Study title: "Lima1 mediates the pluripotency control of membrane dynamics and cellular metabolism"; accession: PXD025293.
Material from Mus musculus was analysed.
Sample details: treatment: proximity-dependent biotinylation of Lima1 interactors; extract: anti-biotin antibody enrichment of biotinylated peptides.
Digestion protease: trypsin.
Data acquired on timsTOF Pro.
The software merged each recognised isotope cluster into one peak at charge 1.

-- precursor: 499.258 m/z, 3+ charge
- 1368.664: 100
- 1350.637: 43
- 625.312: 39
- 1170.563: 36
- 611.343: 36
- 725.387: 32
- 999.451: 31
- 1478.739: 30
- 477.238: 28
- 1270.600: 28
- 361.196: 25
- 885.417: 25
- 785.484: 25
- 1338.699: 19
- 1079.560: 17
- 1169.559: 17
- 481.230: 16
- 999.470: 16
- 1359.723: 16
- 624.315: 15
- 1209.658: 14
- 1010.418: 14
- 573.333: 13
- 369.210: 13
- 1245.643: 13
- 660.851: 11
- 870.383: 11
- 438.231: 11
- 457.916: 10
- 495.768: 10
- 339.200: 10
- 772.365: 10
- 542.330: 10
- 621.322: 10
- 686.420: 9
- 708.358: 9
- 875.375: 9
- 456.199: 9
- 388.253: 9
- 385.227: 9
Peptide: KPTGLNC[Carbamidomethyl]NLHWR [0.99]
Theoretical neutral mass: 1494.7514 Da
Intensity explained: 34%
Stretches of unproven order: K1-P2, G4-L5, L9-H10, W11-R12
Identified fragments: 361.196 is y2; 369.210 is internal PTGL; 481.230 is y3-NH3; 611.343 is b6; 708.358 is y5-NH3; 725.387 is y5; 885.417 is b8; 999.451 is y7; 1169.559 is y9; 1270.600 is y10; 1350.637 is y11-NH3